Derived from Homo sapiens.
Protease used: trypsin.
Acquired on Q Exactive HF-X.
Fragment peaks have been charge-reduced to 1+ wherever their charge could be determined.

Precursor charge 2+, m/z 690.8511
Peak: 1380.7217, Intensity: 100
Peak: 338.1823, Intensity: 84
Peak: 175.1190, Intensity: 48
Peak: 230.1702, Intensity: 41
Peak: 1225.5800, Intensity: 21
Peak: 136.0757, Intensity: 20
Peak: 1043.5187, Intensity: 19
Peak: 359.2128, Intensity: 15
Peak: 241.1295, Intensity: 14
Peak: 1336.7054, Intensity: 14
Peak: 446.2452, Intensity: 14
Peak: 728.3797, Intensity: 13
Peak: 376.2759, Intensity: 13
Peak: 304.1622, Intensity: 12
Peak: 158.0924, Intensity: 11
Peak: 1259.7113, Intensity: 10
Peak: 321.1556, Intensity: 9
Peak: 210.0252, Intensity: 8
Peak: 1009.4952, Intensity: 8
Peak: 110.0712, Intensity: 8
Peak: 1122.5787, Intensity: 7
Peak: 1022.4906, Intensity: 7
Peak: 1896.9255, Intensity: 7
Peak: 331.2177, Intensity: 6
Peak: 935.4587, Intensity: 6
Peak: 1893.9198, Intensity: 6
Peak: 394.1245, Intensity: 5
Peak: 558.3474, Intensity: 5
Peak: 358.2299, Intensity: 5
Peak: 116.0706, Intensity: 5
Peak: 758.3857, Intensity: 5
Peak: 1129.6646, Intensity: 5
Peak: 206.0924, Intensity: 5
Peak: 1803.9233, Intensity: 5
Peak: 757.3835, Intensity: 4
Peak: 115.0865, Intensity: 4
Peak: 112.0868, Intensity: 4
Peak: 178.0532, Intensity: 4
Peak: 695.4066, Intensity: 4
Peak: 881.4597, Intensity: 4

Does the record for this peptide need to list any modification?
Yep: a TMT 6/10/11-plex tag on the N-terminus.

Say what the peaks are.
y1 175.1190, y2 338.1823, y8 935.4587, y9 1022.4906, b1 359.2128, b2 446.2452, b5 728.3797, b8 1043.5187, y1-NH3 158.0924, y2-NH3 321.1556, a1 331.2177, R-NH3 immonium 112.0868, Y immonium 136.0757, intact tag 230.1702

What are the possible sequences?
(tmt)-ESPGQLSDYR
Match probability: 99%

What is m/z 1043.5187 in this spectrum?
The m/z 1043.5187 peak is b8, meaning the first 8 residues (ESPGQLSD), charge 1+.

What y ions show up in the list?
y1, y2, y8 and y9.

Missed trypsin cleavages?
No.

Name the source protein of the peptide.
Protein LEG1 homolog (LEG1, Q6P5S2), residues 35 to 44.